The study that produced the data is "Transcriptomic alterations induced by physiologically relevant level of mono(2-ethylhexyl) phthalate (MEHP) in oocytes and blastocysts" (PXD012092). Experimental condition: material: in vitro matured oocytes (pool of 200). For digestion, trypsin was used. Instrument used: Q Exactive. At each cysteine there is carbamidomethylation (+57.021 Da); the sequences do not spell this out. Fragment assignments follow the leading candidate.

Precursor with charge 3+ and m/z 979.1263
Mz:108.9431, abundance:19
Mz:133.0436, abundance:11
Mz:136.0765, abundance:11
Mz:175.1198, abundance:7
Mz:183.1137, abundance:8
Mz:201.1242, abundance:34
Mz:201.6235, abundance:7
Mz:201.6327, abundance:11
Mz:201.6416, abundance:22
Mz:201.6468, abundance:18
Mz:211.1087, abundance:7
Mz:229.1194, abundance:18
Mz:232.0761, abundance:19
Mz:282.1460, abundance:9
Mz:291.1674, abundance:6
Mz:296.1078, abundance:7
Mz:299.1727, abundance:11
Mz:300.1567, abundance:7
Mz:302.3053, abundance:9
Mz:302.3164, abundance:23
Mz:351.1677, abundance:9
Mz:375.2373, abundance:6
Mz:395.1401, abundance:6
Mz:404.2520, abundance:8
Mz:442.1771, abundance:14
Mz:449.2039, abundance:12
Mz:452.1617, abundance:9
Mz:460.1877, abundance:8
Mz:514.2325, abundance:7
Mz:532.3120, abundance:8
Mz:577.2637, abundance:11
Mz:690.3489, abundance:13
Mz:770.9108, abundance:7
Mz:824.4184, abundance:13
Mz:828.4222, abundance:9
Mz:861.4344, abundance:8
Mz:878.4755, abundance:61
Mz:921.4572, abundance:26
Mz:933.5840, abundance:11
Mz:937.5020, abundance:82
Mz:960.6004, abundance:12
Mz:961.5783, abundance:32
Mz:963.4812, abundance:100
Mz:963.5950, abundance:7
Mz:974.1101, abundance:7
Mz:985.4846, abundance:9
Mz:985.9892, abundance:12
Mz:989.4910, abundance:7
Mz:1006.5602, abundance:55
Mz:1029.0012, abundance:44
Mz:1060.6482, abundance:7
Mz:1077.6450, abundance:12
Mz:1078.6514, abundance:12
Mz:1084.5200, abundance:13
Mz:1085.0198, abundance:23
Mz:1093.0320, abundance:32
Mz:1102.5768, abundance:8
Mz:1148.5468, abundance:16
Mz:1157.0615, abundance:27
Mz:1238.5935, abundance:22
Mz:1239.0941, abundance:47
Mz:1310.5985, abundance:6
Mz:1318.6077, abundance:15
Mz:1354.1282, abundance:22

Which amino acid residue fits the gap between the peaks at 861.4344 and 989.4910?
The match is glutamine (Q): gap 128.0566, residue mass 128.0586.

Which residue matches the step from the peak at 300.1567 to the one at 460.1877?
The gap is 160.0310, which matches cysteine (C) with carbamidomethylation, residue mass 160.0306.

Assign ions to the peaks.
175.1198 y1
375.2373 y3
861.4344 y7
989.4910 y8
1102.5768 y9
770.9108 y13++
828.4222 y14++
921.4572 y16++
985.4846 y17++
1029.0012 y18++
1093.0320 y19++
1157.0615 y20++
1238.5935 y21++
1318.6077 y22++
1354.1282 y23++
229.1194 b2
300.1567 b3
460.1877 b4
1084.5200 y19-NH3++
1148.5468 y20-NH3++
211.1087 b2-H2O
282.1460 b3-H2O
442.1771 b4-H2O
201.1242 a2
395.1401 internal ACY
452.1617 internal CYQ
133.0436 imm(C(cam))
136.0765 imm(Y)
985.9892 y17++ 13C
1085.0198 y19-NH3++ 13C
1239.0941 y21++ 13C

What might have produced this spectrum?
EVACYQQSQGEDRGPQLQEEVESLR (99%)

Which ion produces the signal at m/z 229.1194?
Assignment for m/z 229.1194: b2, i.e. the first 2 residues (EV), charge 1+.